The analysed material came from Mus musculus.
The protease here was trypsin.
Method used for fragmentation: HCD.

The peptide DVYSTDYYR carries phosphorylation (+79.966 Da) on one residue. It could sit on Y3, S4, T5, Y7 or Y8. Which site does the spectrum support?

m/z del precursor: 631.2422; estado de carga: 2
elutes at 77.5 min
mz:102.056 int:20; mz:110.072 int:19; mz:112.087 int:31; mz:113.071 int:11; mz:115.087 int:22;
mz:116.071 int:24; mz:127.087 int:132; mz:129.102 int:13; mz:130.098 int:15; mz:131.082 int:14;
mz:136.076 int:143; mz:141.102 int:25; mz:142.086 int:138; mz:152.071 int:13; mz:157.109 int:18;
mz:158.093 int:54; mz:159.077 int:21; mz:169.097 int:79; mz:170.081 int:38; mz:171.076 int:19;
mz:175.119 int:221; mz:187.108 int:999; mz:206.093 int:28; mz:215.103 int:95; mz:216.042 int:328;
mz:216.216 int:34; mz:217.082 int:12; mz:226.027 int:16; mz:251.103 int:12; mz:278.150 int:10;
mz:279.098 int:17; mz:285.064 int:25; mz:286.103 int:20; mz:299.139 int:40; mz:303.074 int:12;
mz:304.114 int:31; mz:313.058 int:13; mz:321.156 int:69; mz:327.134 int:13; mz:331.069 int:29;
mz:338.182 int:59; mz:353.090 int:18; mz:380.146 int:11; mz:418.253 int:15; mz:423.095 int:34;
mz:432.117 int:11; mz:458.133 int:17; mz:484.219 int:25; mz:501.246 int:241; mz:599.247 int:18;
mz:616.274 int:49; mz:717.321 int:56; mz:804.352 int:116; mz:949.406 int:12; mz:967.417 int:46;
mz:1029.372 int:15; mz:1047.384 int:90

The assignment to Y3 agrees with b_3 at 458.133 and y_6 at 804.352, while the assignment to S4 does not. b_3 at 458.133, y_5 at 717.321 and y_6 at 804.352 can be matched with the modification on Y3, but not with it on T5. There is a fit between y_3 at 501.246, y_5 at 717.321 and y_6 at 804.352 and Y3, and none between y_3 at 501.246, y_5 at 717.321 and y_6 at 804.352 and Y7. The site is Y3, and the peptide is written DVY[Phospho]STDYYR.

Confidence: confident, 99%
Fragment ions: y_1 at 175.119, y_2 at 338.182, y_3 at 501.246, y_4 at 616.274, y_5 at 717.321, y_6 at 804.352, y_7 at 1047.384, b_2 at 215.103, b_3 at 458.133, y_1-H2O at 157.109, y_1-NH3 at 158.093, y_2-NH3 at 321.156, y_3-NH3 at 484.219, y_4-NH3 at 599.247, y_7-H2O at 1029.372, a_2 at 187.108, int. TD at 217.082, int. DY-CO at 251.103, int. DY at 279.098, int. STD-H2O at 286.103, int. YY-CO at 299.139, int. Y[Phospho]S-CO at 303.074, int. STD at 304.114, int. Y[Phospho]S-H2O at 313.058, int. YY at 327.134, int. Y[Phospho]S at 331.069, int. TDY at 380.146, int. Y[Phospho]ST at 432.117, imm R-NH3 at 112.087, imm Y at 136.076, imm Y(ph) at 216.042